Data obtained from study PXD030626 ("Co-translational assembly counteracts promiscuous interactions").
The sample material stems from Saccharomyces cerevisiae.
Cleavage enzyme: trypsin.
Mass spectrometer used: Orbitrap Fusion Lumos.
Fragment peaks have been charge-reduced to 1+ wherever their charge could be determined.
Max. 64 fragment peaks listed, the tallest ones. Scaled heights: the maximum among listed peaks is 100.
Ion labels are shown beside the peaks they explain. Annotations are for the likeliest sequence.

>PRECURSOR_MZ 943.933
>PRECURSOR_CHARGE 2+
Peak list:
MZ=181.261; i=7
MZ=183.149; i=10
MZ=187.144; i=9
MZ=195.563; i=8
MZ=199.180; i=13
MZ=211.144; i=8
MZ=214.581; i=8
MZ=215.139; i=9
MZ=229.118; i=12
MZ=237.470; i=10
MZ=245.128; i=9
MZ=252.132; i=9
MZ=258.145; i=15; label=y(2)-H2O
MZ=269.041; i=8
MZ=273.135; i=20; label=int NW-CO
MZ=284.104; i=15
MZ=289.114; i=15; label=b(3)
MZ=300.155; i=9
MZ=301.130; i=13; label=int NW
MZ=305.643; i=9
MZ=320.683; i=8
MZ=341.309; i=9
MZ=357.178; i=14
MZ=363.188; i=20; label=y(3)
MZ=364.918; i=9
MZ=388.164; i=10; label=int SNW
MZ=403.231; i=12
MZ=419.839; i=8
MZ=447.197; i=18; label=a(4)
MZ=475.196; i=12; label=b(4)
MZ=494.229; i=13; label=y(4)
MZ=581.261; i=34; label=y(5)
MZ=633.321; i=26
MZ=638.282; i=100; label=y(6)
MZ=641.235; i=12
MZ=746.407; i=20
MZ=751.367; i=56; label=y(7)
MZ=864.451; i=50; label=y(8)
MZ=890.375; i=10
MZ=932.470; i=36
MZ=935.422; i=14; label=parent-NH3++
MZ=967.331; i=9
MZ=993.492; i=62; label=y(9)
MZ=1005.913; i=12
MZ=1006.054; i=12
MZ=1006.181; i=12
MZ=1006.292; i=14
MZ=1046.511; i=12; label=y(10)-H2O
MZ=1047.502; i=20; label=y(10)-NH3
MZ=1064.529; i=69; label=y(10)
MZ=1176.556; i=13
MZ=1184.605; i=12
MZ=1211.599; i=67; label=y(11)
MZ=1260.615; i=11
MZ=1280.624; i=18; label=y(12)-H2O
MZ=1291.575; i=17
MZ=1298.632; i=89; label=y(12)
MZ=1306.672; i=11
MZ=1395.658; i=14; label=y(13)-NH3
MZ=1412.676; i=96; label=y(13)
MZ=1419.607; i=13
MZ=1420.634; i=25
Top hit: SSNWNSFAELLGSMSEK [confident]
Monoisotopic mass: 1885.8516 Da
Bonds covered: 12 of 16
Source protein: Cell morphogenesis protein PAG1 (TAO3, P40468)
Protein positions: 404-420
Organism: Saccharomyces cerevisiae